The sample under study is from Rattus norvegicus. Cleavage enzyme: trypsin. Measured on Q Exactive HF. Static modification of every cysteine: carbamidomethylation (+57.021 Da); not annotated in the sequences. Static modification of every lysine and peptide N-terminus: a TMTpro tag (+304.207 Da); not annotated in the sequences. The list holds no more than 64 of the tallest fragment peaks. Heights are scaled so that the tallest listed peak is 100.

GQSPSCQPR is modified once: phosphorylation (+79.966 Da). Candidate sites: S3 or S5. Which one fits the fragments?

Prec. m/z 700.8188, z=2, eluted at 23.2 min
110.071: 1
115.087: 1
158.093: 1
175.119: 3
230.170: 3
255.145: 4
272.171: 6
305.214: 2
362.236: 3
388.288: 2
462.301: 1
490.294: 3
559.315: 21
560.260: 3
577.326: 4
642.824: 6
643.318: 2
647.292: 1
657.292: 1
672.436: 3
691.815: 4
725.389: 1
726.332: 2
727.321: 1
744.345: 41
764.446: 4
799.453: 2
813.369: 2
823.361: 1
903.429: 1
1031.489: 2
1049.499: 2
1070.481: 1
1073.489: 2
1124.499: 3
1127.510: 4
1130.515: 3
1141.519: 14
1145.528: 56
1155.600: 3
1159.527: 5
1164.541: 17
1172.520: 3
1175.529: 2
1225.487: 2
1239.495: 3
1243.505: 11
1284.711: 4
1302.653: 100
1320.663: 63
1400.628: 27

S3 fits y5 at 647.292, b3 at 657.292 and y6 at 744.345; the alternative, S5, fails to. S3 carries the modification: GQS(+79.97)PSCQPR.

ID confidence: 0.99
Marked peaks: 175.12 is y1, 272.17 is y2, 560.26 is y4, 647.29 is y5, 744.35 is y6, 362.24 is b1, 490.29 is b2, 657.29 is b3, 158.09 is y1-NH3, 255.15 is y2-NH3, 726.33 is y6-H2O, 727.32 is y6-NH3, 813.37 is y7-H3PO4, 559.32 is b3-H3PO4, 823.36 is b5-H2O, 903.43 is b6-H3PO4, 1031.49 is b7-H3PO4, 462.30 is a2, 691.82 is parent-H2O 2+, 1400.63 is parent, 305.21 is whole tag